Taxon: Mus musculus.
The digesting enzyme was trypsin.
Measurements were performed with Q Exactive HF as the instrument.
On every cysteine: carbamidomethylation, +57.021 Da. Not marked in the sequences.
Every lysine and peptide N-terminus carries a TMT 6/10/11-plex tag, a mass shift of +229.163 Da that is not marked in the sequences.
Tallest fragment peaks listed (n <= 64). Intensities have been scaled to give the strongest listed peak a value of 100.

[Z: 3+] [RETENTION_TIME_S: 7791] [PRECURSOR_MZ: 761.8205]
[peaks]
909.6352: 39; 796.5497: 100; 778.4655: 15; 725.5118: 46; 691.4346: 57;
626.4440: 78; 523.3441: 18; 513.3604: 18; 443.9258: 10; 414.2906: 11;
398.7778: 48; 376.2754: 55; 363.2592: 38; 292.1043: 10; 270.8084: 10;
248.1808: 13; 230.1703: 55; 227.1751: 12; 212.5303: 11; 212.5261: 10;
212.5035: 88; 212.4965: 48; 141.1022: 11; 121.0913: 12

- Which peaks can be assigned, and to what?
  int. LI	227.18
cleaved tag	230.17
y1	376.28
b2	414.29
b3	513.36
y2	523.34
b4	626.44
y4	691.43
b5	725.51
y5	778.47
b6	796.55
b7	909.64

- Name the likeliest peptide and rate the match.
  LAVLVALIILEQSPAFK
ID confidence: very strong

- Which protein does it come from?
  Peroxisomal coenzyme A diphosphatase NUDT7 (Nudt7, Q99P30), residues 195 to 211.

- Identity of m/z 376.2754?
  m/z 376.2754, ion y1, the last residue (K), charge 1+.

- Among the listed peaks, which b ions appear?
  b2, b3, b4, b5, b6 and b7.

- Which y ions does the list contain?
  y1, y2, y4 and y5.